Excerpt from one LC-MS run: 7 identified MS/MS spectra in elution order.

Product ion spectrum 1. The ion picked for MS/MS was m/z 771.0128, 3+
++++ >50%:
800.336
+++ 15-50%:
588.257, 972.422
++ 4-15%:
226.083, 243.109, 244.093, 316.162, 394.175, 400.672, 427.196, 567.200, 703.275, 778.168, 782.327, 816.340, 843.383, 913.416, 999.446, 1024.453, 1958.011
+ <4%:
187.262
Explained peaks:
int. NE-H2O 226.08
int. NQ 243.11
int. NE 244.09
y3 394.18
y7++ 400.67
int. PSNQ 427.20
int. PDGHC(+57.02) 567.20
y5 588.26
y6 703.28
y7-H2O 782.33
y7 800.34
b8 843.38
y8 913.42
b9 972.42
y9-NH3 1024.45
Shortlist: {"GVNEGKEEEPSNQLPDGHC(+57.02)SK": "strong"}
Molecular formula: C93H147N29O38S
Theoretical neutral mass: 2310.0183 Da
Protein: ATP-dependent 6-phosphofructokinase (PFK, A0A151T2V3)

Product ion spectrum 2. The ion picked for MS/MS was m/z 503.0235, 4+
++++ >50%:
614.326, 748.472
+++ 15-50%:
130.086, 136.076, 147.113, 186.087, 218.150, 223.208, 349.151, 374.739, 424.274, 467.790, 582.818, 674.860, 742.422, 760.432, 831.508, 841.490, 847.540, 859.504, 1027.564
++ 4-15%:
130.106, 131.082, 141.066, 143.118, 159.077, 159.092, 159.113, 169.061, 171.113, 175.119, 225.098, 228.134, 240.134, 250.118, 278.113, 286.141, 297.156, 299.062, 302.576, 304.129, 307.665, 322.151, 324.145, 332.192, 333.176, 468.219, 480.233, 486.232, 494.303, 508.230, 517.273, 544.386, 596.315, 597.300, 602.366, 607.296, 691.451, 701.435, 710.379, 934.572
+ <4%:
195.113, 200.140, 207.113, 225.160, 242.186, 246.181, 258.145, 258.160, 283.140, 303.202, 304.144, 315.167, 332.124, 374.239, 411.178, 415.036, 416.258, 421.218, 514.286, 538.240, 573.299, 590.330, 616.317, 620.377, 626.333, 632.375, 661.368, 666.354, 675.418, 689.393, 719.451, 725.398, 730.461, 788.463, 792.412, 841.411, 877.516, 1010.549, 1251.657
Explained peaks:
y1-NH3 130.09
imm(Y) 136.08
y1 147.11
imm(W) 159.09
b2-NH3 225.16
b2 242.19
y2-NH3 258.15
int. PGQ 283.14
y6++ 307.67
y3-NH3 315.17
int. PSH 322.15
y3 332.19
int. ANY 349.15
int. SHW 411.18
int. PGQGQ 468.22
int. PSHW 508.23
y9++ 514.29
y5 517.27
b5-NH3 573.30
y10++ 582.82
b5 590.33
y6-NH3 597.30
int. PSHWV 607.30
y6 614.33
y11++ 626.33
b6 661.37
y12++ 674.86
y13++ 710.38
y7-NH3 725.40
y7 742.42
y8 841.49
y9-NH3 1010.55
y9 1027.56
y11 1251.66
Shortlist: {"LKANYAPSHWVKPGQGQK": "very strong"}
Molecular formula: C92H141N27O24
Theoretical neutral mass: 2008.0643 Da

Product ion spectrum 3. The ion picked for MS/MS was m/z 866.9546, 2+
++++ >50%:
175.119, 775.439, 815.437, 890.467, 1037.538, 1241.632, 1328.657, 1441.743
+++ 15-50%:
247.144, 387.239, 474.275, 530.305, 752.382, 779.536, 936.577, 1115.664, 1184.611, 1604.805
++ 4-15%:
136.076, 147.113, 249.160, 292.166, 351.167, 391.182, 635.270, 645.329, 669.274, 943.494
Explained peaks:
imm(Y) 136.08
y1 175.12
b2 292.17
b3-H2O 387.24
y4 474.28
y7 775.44
y8 890.47
y9 1037.54
y10 1184.61
y11 1241.63
y12 1328.66
y13 1441.74
y14 1604.81
Shortlist: {"KYLSGFFDTTVGNKR": "very strong"}
Molecular formula: C79H121N21O23
Theoretical neutral mass: 1731.8944 Da

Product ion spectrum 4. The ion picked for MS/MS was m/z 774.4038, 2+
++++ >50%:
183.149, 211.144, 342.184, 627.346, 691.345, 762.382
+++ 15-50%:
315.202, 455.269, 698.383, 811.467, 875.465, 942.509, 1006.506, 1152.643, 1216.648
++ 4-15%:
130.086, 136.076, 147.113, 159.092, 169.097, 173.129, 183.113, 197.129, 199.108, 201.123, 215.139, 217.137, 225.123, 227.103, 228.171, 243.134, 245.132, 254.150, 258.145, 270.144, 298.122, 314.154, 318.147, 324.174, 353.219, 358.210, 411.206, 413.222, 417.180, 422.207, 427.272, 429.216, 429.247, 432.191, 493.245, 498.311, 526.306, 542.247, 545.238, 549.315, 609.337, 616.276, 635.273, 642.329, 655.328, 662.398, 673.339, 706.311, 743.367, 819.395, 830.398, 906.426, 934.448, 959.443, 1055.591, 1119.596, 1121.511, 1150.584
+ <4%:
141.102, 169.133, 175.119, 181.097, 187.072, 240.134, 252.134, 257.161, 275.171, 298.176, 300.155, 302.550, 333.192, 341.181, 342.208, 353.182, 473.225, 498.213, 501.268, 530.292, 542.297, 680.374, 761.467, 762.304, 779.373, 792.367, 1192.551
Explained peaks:
y1-NH3 130.09
y1 147.11
a2 173.13
b2-H2O 183.11
b2 201.12
int. APT-H2O 252.13
y2-H2O 257.16
y2-NH3 258.15
int. APT 270.14
y2 275.17
b3-H2O 314.15
int. APTA 341.18
int. MPI 342.18
y3-CH4SO 358.21
b4-H2O 411.21
int. MIAP 413.22
int. PTAM(+15.99) 417.18
y3 422.21
b4 429.22
y4-CH4SO 429.25
int. PIMI 455.27
int. MPIM 473.23
y4 493.25
int. PIMIA 526.31
y5-CH4SO 530.29
b5 542.30
int. PTAM(+15.99)Q 545.24
y6-CH4SO 627.35
b6-H2O 655.33
b6 673.34
y6 691.35
y7-CH4SO 698.38
y7 762.38
y8-CH4SO 811.47
y8 875.47
y9-CH4SO 942.51
y9 1006.51
y10-CH4SO 1055.59
y10 1119.60
y11-CH4SO 1152.64
y11 1216.65
Shortlist: {"ISMPIMIAPTAM(+15.99)QK": "very strong"}
Molecular formula: C67H118N16O19S3
Theoretical neutral mass: 1546.7921 Da

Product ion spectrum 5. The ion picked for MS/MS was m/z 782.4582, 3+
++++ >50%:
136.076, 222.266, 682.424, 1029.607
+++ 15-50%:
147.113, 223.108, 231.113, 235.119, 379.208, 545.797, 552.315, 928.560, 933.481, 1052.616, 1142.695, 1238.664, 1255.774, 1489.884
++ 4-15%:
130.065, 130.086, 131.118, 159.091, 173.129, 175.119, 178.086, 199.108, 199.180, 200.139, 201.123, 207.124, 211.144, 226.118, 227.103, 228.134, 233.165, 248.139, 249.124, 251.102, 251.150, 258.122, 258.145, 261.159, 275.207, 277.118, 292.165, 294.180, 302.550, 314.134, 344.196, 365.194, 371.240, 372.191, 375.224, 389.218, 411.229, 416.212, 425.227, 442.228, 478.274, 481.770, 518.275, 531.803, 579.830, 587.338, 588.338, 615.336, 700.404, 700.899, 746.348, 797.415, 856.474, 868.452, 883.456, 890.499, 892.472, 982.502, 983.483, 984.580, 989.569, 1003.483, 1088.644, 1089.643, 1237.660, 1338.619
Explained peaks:
y1 175.12
y4-NH3++ 228.13
int. FVP 344.20
int. HLN 365.19
y3 371.24
b3 379.21
int. HLNL 478.27
b9++ 545.80
y6 682.42
b12-H2O++ 700.40
b12-NH3++ 700.90
b7 856.47
y8 928.56
y9 1029.61
y18++ 1052.62
y10 1142.70
y11 1255.77
y13 1489.88
Shortlist: {"LQHLNLHPHLITFVPITVPR": "very strong"}
Molecular formula: C111H177N31O25
Theoretical neutral mass: 2344.3532 Da

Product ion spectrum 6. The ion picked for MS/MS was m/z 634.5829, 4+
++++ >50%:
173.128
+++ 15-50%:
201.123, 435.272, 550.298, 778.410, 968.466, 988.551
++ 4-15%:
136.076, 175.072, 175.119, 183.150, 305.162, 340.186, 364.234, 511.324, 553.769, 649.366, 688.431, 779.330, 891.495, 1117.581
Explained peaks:
a2 173.13
int. SS 175.07
y1 175.12
b2 201.12
y2-NH3 305.16
int. LEP 340.19
int. HIL 364.23
y3 435.27
y4 550.30
y5 649.37
y6 778.41
y7 891.50
y8 988.55
y9 1117.58
Shortlist: {"SLDSSSVEHILHLEPIEVDIFR": "strong"}
Molecular formula: C113H179N29O37
Theoretical neutral mass: 2534.3017 Da
Protein: acyl-CoA hydrolase (KK1_019031, A0A151TBQ2)

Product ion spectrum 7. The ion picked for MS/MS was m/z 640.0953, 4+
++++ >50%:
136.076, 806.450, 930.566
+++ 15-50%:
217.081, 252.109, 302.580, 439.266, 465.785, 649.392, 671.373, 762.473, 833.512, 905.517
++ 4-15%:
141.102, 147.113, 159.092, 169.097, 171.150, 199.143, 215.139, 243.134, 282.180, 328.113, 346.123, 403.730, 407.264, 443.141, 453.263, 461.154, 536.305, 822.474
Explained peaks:
imm(Y) 136.08
int. PA-CO 141.10
y1 147.11
int. PA 169.10
int. VV-CO 171.15
int. VV 199.14
int. LE-CO 215.14
int. DT 217.08
int. LE 243.13
b2 252.11
int. PAL 282.18
int. DTE-H2O 328.11
int. DTE 346.12
b7++ 403.73
y3 407.26
b8++ 453.26
int. DTED 461.15
y8++ 465.79
y4 536.31
y5 649.39
int. PALLEF 671.37
y6 762.47
b7 806.45
y7 833.51
b8 905.52
y8 930.57
Shortlist: {"NHKDVLVVVDTEDYPALLEFLK": "strong"}
Molecular formula: C118H185N27O36
Theoretical neutral mass: 2556.3476 Da
Protein: MGS-like domain-containing protein (KK1_038516, A0A151RCA3)

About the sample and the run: Sample origin: Cajanus cajan. The sample: material: leaf. Protease for the digest: trypsin. Acquisition was done on Q Exactive HF.